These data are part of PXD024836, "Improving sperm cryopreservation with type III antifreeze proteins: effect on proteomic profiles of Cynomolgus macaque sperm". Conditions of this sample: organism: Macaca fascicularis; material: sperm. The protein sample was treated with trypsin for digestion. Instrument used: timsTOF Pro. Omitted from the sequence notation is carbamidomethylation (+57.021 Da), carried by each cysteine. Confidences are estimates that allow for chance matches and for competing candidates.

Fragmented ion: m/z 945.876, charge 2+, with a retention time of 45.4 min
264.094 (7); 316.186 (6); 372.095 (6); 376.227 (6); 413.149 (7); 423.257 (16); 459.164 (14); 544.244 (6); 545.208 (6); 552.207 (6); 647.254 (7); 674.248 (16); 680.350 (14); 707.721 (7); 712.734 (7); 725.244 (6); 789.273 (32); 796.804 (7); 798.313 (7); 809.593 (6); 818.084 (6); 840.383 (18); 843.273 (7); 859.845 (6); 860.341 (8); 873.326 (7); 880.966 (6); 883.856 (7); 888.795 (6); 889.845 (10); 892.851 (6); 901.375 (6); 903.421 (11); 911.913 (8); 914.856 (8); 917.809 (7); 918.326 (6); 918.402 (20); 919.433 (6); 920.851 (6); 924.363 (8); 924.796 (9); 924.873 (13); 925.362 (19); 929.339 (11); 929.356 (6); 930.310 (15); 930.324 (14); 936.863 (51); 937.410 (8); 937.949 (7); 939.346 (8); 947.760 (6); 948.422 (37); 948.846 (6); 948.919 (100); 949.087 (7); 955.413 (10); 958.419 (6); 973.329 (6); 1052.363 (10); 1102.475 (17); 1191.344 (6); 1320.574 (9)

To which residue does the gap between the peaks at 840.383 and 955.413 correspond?
Gap 115.030: aspartate (D), residue mass 115.027.

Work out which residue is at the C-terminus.
Lysine, i.e. K.

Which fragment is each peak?
423.257 y3+, 680.350 y5+, 840.383 y6+, 955.413 y7+, 1102.475 y8+, 796.804 y12++, 459.164 b4+, 674.248 b6+, 789.273 b7+, 937.410 y7-H2O+, 918.326 b8-H2O+, 936.863 p-H2O++

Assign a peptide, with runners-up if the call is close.
PNSCNTDFDCQEYLK
Confidence: very high, 99%

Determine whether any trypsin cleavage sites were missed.
None.

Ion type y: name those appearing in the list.
y3, y5, y6, y7, y8 and y12.

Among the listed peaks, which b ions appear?
b4, b6 and b7.

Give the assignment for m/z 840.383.
The peak at m/z 840.383 belongs to y6+, i.e. the last 6 residues (CQEYLK), charge 1+.